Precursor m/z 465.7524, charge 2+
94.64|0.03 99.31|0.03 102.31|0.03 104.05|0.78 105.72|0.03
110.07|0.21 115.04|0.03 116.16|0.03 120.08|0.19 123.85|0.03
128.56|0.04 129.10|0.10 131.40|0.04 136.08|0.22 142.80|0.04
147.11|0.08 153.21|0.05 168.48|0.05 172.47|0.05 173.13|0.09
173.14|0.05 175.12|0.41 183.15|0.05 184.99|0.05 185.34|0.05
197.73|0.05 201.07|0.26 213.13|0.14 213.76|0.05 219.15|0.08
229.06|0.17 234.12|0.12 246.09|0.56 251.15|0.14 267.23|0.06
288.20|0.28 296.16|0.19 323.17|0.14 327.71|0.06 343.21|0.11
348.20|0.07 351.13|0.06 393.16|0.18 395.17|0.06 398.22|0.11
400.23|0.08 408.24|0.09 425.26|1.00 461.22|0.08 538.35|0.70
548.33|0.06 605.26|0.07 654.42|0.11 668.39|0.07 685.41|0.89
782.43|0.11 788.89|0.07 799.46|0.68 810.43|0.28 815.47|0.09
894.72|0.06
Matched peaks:
- y3, 425.26
- y5, 685.41
- imm(M), 104.05
- y4, 538.35
- y6, 799.46
- b2, 246.09
- y1, 175.12
- y2, 288.20
- imm(H), 110.07
- imm(F), 120.08
- b3, 393.16
- b2-17, 229.06
- int. IH, 251.15
- y6-17, 782.43
- int. FIH, 398.22
- y5^2+, 343.21
- y3-17, 408.24
- y6^2+, 400.23
- y5-17, 668.39
Call: MNFIHLR (confidence 0.99)
Elemental formula: C42H67N13O9S
Calculated mass: 929.4905 Da
Error: -0.3 ppm
Explained intensity: 67%
Protein match: Mannonate dehydratase (uxuA, A5FC71)
Protein positions: 303-309
Taxon: Flavobacterium johnsoniae

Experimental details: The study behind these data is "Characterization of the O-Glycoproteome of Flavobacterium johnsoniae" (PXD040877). This one is from Flavobacterium johnsoniae UW101. Sample conditions: strain: UW101; extract: SDS-PAGE gel bands, trypsin digest. Proteolysis: trypsin. Run on Orbitrap Fusion Lumos.